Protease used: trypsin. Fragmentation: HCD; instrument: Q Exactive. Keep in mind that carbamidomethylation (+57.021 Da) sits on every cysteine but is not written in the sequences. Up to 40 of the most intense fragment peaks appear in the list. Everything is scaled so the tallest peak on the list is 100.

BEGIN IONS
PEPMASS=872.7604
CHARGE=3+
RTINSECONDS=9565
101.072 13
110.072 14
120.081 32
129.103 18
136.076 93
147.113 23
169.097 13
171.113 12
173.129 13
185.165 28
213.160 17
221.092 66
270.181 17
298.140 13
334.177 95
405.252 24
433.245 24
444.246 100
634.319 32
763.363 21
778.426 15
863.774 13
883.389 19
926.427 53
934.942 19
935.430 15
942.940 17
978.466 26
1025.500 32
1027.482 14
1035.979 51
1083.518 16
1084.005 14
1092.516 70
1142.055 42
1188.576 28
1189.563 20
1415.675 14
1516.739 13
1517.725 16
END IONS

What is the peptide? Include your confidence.
* YGIVLDAGSSHTNLYVYEW[Trp->Kynurenin]PAEK	90%

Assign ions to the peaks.
H immonium	110.072
y1-H2O+	129.103
Y immonium	136.076
y1+	147.113
int PA	169.097
int GI	171.113
int IV-CO	185.165
int IV	213.160
b2+	221.092
int GIV	270.181
int PAE	298.140
b3+	334.177
a4+	405.252
b4+	433.245
y4+	444.246
y5+	634.319
y6+	763.363
y7+	926.427
y16++	942.940
y17++	978.466
y8+	1025.500
y18++	1035.979
y19-H2O++	1083.518
y19-NH3++	1084.005
y19++	1092.516
y20++	1142.055
y9+	1188.576
y11+	1415.675
y12+	1516.739

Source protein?
Ectonucleoside triphosphate diphosphohydrolase 1 (ENTPD1, A0A8V0ZNW3, Gallus gallus), residues 172 to 194; the same sequence is also encoded elsewhere (other genes: 1).

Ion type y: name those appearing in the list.
y1, y4, y5, y6, y7, y8, y9, y11, y12, y16, y17, y18, y19 and y20.